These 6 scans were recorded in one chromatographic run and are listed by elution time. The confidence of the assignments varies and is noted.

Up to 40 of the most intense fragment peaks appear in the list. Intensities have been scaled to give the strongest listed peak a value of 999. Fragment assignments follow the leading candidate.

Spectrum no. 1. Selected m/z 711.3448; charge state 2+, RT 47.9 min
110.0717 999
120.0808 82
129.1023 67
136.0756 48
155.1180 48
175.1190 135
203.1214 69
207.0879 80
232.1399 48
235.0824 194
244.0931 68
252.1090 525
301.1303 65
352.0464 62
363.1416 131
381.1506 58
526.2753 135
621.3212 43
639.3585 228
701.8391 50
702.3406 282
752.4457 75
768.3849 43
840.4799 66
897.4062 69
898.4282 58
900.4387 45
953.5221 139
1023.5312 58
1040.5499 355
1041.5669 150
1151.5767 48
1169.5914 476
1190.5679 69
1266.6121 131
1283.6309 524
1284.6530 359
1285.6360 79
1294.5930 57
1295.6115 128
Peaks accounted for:
y1 +R	175.1190
y2 +G	232.1399
y4 +FF	526.2753
y5 +L	639.3585
y6 +I	752.4457
y8 +NS	953.5221
y9 +S	1040.5499
y10 +E	1169.5914
y11 +N	1283.6309
b2 +HN	252.1090
b3 +E	381.1506
y9-17	1023.5312
y10-18	1151.5767
y11-17	1266.6121
b2-17	235.0824
b3-18	363.1416
parent-18^2+	701.8391
parent-17^2+	702.3406
internal-NE	244.0931
imm(H)	110.0717
imm(F)	120.0808
Candidate sequences:
#1 HNESNSILFFGR isolated at M+1 | 90%
Elemental formula: C63H93N19O19

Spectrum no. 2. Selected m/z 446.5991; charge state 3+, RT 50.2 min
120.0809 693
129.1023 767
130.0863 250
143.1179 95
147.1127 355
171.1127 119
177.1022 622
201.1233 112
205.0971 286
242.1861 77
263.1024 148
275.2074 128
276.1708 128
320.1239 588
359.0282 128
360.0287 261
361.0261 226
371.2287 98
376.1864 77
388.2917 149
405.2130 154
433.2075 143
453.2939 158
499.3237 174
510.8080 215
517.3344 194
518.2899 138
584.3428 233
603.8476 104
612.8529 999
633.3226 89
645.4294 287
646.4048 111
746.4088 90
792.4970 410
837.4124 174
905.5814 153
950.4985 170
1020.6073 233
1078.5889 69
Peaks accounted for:
y1 +K	147.1127
y2 +K	275.2074
y3 +L	388.2917
y4 +E	517.3344
y5 +K	645.4294
y6 +F	792.4970
y7 +L	905.5814
y7^2+	453.2939
y8 +D	1020.6073
y8^2+	510.8080
y9^2+ +F	584.3428
y10^2+ +G	612.8529
b2 +LG	171.1127
b4 +FD	433.2075
b8	950.4985
y1-18	129.1023
y1-17	130.0863
y4-18	499.3237
y10-18^2+	603.8476
a2	143.1179
a4	405.2130
internal-GF-28	177.1022
internal-GF	205.0971
internal-LK	242.1861
internal-FD	263.1024
internal-FK	276.1708
internal-GFD	320.1239
internal-KEL	371.2287
internal-FDL	376.1864
imm(F)	120.0809
Candidate sequences:
#1 LGFDLFKELKK | 99%
Elemental formula: C65H104N14O16
Mass error: -0.0 ppm

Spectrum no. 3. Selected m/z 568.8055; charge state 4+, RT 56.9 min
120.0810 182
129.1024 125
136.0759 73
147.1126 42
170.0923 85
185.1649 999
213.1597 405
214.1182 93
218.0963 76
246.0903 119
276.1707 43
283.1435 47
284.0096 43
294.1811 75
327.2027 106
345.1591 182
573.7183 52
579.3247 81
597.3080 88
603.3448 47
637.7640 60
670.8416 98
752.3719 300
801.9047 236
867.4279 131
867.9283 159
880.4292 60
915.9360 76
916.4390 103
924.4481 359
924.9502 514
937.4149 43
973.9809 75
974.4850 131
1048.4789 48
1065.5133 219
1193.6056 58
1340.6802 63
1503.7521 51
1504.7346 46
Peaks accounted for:
y1 +K	147.1126
y2 +F	294.1811
y4 +RE	579.3247
y6 +WD	880.4292
y8 +GQ	1065.5133
y9 +K	1193.6056
y9^2+	597.3080
y10 +F	1340.6802
y10^2+	670.8416
y11^2+ +Y	752.3719
y12^2+ +V	801.9047
y13^2+ +M	867.4279
y14^2+ +N	924.4481
y15^2+ +V	973.9809
b2 +LV	213.1597
y1-18	129.1024
y2-18	276.1707
y8-17	1048.4789
y14-17^2+	915.9360
a2	185.1649
internal-VN	214.1182
internal-NM-28	218.0963
internal-NM	246.0903
internal-LVN	327.2027
internal-VNM	345.1591
imm(F)	120.0810
imm(Y)	136.0759
y13^2+ iso1	867.9283
y14-17^2+ iso1	916.4390
y14^2+ iso1	924.9502
y15^2+ iso1	974.4850
Candidate sequences:
#1 LVLVNMVYFKGQWDREFK | 99%
Elemental formula: C108H162N26O26S
Mass error: +2.4 ppm

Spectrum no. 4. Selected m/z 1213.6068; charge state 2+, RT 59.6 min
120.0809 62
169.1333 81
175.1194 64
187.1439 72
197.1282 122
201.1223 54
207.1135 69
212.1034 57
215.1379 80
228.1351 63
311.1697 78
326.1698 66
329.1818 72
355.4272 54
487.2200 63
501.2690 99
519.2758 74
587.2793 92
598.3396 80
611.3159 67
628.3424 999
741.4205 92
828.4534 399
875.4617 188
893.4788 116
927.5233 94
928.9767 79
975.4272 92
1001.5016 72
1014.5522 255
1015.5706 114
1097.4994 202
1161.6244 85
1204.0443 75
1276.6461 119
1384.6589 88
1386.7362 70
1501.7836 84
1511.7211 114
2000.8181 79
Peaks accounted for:
y1 +R	175.1194
y5	628.3424
y6 +L	741.4205
y7 +S	828.4534
y8 +V	927.5233
y9 +S	1014.5522
y10 +F	1161.6244
y11 +D	1276.6461
b2 +TL	215.1379
b3 +N	329.1818
y5-17	611.3159
b2-18	197.1282
b3-18	311.1697
a2	187.1439
internal-SL	201.1223
internal-NP	212.1034
internal-LN	228.1351
internal-PEV	326.1698
internal-PVFDQ	587.2793
imm(F)	120.0809
Candidate sequences:
#1 TLNPVFDQSFDFSVSLPEVQR isolated at M+1 | 90%
Elemental formula: C110H165N27O35

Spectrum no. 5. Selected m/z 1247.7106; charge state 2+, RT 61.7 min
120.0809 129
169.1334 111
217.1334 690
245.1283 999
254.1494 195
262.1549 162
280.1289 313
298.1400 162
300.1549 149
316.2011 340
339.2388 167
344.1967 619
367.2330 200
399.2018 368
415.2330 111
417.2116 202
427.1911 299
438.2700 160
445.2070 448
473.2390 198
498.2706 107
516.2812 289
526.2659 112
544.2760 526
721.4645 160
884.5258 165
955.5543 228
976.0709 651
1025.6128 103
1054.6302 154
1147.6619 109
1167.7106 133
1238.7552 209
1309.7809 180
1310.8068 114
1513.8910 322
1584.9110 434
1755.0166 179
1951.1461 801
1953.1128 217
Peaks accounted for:
y6	721.4645
y7 +Y	884.5258
y8 +A	955.5543
y9 +V	1054.6302
y10 +I	1167.7106
y11 +A	1238.7552
y12 +A	1309.7809
y14 +GF	1513.8910
y15 +A	1584.9110
y17 +GI	1755.0166
y19 +PV	1951.1461
y19^2+	976.0709
y20^2+ +V	1025.6128
y22^2+ +PF	1147.6619
b3 +EAP	298.1400
b4 +F	445.2070
b5 +V	544.2760
b3-18	280.1289
b4-18	427.1911
b5-18	526.2659
a4	417.2116
a5	516.2812
internal-PF-28	217.1334
internal-PF	245.1283
internal-PVG	254.1494
internal-PFV	344.1967
internal-PVGI	367.2330
internal-APFV	415.2330
internal-PVGIA	438.2700
imm(F)	120.0809
Candidate sequences:
#1 EAPFVPVGIAGFAAIVAYGLYKLK | 99%
Elemental formula: C123H188N26O29
Mass error: +1.2 ppm

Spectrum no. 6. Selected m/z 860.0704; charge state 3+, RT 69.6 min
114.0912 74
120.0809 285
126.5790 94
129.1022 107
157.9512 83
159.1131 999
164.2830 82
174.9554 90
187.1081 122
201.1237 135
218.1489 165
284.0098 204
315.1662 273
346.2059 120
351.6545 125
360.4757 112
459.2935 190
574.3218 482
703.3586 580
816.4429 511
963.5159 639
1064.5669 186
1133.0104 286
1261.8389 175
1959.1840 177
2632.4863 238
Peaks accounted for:
y2 +AK	218.1489
y3 +Q	346.2059
y4 +L	459.2935
y5 +D	574.3218
y6 +E	703.3586
y7 +L	816.4429
y8 +F	963.5159
y9 +T	1064.5669
b2 +SV	187.1081
b3 +Q	315.1662
y1-18	129.1022
y2-17	201.1237
a2	159.1131
imm(F)	120.0809
Candidate sequences:
#1 SVQMM[Oxidation]TQSHSFSFTFLEDLQAK | 55%
#2 SVQM[Oxidation]MTQSHSFSFTFLEDLQAK | 35%
The doubt is over which residue is modified.

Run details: Sample: Homo sapiens. The protease used was trypsin. Fragmentation by HCD.